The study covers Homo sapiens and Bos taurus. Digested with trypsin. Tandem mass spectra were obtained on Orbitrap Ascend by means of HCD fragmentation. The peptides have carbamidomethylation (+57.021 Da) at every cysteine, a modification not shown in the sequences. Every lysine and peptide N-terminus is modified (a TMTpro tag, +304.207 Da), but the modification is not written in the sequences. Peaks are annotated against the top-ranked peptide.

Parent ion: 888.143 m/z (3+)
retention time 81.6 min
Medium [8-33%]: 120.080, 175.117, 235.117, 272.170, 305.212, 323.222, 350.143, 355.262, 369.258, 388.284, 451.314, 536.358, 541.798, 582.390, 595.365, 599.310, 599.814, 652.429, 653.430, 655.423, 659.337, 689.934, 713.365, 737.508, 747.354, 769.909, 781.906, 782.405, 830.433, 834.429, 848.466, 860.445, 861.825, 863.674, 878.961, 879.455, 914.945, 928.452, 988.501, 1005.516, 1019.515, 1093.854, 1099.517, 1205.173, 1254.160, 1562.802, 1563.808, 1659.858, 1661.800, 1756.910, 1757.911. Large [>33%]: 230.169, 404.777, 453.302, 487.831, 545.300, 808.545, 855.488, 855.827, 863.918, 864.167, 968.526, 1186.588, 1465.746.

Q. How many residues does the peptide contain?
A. It has 19 residues.

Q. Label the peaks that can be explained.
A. 175.117 = y1; 272.170 = y2; 545.300 = y5; 747.354 = y7; 860.445 = y8; 988.501 = y9; 1186.588 = y11; 737.508 = b1; 369.258 = b1(2+); 808.545 = b2; 404.777 = b2(2+); 453.302 = b3(2+); 655.423 = b7(2+); 1465.746 = y14-H3PO4; 1562.802 = y15-H3PO4; 781.906 = y15-H3PO4(2+); 1659.858 = y16-H3PO4; 830.433 = y16-H3PO4(2+); 1756.910 = y17-H3PO4; 878.961 = y17-H3PO4(2+); 689.934 = b8-H3PO4(2+); 855.488 = precursor-H3PO4(3+); 305.212 = intact tag; 782.405 = y15-H3PO4(2+) isotope; 855.827 = precursor-H3PO4(3+) isotope; 879.455 = y17-H3PO4(2+) isotope; 1563.808 = y15-H3PO4 isotope; 1757.911 = y17-H3PO4 isotope

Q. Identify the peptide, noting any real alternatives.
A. KAPPPPIS[+79.9663]PTQLSDVSSPR (confident)

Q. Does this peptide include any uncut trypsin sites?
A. The missed-cleavage count is 1, with no cut after K1.

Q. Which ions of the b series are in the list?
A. b1, b2, b3 and b7.

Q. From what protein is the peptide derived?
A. Ankycorbin (RAI14, Q9P0K7, Homo sapiens), residues 274 to 292 (other genes whose proteins hold it: 1).

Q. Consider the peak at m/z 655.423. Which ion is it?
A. Peak at m/z 655.423, assigned b7(2+): the first 7 residues (KAPPPPI), charge 2+.